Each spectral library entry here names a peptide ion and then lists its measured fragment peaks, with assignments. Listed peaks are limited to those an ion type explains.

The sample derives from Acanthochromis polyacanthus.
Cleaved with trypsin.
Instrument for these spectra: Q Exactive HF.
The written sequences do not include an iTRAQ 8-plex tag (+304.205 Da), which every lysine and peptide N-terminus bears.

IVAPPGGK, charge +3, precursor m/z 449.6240
252.1326 ; intensité 52 <internal-PPG>
305.2101 ; intensité 492 <cleaved tag>
380.2341 ; intensité 153 <y5^2>
390.2995 ; intensité 237 <a1>
418.2939 ; intensité 999 <b1>
451.3154 ; intensité 473 <y1>
489.3701 ; intensité 51 <a2>
508.3379 ; intensité 168 <y2>
517.3627 ; intensité 828 <b2>
565.3578 ; intensité 530 <y3>
588.4005 ; intensité 677 <b3>
662.4114 ; intensité 664 <y4>
Certainty: 99%

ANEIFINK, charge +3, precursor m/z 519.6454
102.0552 ; intensité 240 <imm. E>
305.2097 ; intensité 316 <cleaved tag>
376.2448 ; intensité 262 <b1>
451.3153 ; intensité 729 <y1>
490.2890 ; intensité 303 <b2>
548.3316 ; intensité 90 <y2-NH3>
565.3585 ; intensité 475 <y2>
591.3387 ; intensité 147 <y7^2>
619.3315 ; intensité 999 <b3>
678.4435 ; intensité 161 <y3>
704.4219 ; intensité 72 <a4>
732.4168 ; intensité 408 <b4>
825.5109 ; intensité 60 <y4>
879.4846 ; intensité 190 <b5>
Certainty: 99%